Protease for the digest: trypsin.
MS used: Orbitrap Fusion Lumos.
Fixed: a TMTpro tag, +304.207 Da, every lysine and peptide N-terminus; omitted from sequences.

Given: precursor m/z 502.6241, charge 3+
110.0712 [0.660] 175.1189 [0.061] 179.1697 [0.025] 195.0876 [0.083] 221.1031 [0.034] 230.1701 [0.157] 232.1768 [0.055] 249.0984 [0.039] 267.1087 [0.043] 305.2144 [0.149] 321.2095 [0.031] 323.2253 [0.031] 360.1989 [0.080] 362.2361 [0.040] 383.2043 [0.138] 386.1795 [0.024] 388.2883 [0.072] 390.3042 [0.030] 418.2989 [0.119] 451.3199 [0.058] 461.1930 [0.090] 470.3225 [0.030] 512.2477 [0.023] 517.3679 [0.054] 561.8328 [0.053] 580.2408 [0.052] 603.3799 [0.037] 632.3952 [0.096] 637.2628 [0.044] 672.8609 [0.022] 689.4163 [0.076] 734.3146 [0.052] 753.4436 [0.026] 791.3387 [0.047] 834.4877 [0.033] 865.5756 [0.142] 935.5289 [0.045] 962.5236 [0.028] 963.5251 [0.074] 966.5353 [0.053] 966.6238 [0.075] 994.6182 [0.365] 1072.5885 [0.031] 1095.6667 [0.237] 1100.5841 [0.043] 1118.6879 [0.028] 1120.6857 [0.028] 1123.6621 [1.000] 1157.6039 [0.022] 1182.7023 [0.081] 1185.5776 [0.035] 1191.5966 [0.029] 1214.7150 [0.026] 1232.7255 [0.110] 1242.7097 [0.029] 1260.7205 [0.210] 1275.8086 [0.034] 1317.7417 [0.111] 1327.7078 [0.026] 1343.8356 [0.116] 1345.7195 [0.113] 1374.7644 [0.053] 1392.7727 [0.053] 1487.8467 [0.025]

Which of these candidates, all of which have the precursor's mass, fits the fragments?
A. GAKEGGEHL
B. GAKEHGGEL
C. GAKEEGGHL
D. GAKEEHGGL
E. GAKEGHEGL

Choose D, GAKEEHGGL.

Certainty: 99%
Peaks accounted for: 110.0712 (imm. H); 195.0876 (internal-HG); 249.0984 (internal-EH-H2O); 267.1087 (internal-EH); 305.2144 (whole tag); 362.2361 (b1); 383.2043 (y4); 512.2477 (y5); 865.5756 (b3); 966.6238 (a4); 994.6182 (b4); 1095.6667 (a5); 1123.6621 (b5); 1232.7255 (a6); 1242.7097 (b6-H2O); 1260.7205 (b6); 1317.7417 (b7); 1374.7644 (b8)